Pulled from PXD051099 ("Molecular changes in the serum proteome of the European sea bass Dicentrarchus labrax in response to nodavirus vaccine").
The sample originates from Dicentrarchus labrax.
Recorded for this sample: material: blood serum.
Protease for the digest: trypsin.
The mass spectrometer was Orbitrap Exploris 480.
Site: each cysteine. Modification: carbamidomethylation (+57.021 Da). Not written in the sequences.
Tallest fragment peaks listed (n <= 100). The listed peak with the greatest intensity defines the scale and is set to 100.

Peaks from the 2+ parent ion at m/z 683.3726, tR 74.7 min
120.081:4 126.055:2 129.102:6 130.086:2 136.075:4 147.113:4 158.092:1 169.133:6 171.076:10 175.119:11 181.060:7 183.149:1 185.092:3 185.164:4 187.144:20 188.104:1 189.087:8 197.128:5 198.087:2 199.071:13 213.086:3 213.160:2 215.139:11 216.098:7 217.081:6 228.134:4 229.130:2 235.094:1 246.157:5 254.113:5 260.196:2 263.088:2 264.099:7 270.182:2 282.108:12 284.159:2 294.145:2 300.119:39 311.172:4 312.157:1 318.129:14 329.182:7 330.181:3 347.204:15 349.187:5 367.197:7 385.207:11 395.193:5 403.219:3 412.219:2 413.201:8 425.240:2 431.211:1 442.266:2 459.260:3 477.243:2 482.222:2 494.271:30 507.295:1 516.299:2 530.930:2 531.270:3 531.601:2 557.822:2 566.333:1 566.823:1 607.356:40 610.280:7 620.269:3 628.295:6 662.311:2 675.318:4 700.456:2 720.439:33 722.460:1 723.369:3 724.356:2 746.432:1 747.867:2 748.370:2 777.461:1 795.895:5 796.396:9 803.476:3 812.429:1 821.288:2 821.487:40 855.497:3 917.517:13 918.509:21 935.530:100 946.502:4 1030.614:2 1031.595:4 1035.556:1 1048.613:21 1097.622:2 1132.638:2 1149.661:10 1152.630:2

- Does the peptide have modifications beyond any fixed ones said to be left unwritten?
  No, none to report.

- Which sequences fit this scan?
  ESTINTLLFTAR
ID confidence: very strong

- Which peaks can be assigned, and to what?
  120.081  immonium F
158.092  y1-NH3
175.119  y1
187.144  TI-CO internal
188.104  NT-CO internal
189.087  a2
197.128  TI-H2O internal
198.087  NT-H2O internal
199.071  b2-H2O
215.139  TI internal
216.098  NT internal
217.081  b2
228.134  IN internal
229.130  y2-NH3
246.157  y2
300.119  b3-H2O
311.172  TIN-H2O internal
318.129  b3
329.182  TIN internal
330.181  y3-NH3
347.204  y3
403.219  a4
413.201  b4-H2O
431.211  b4
442.266  INTL internal
459.260  y8-H2O^2+
477.243  y4-NH3
494.271  y4
516.299  y9-NH3^2+
566.333  y10-H2O^2+
566.823  y10-NH3^2+
607.356  y5
628.295  b6-H2O
720.439  y6
803.476  y7-H2O
821.487  y7
917.517  y8-H2O
918.509  y8-NH3
935.530  y8
1031.595  y9-NH3
1048.613  y9
1132.638  y10-NH3
1149.661  y10

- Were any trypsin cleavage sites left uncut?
  Zero.